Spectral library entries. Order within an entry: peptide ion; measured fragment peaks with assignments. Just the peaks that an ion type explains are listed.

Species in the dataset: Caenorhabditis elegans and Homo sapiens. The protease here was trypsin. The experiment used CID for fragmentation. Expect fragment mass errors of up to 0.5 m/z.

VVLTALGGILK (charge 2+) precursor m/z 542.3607
[
[171.0, 57] = a2
[443.2, 96] = y9++
[484.2, 86] = b5
[487.2, 163] = y5
[533.4, 1000] = prec-H2O++
[600.3, 106] = y6
[601.3, 28] = y6 13C
[671.4, 55] = y7
[772.3, 109] = y8
[773.3, 70] = y8 13C
[885.4, 219] = y9
[886.5, 87] = y9 13C
]
Match confidence: 0.99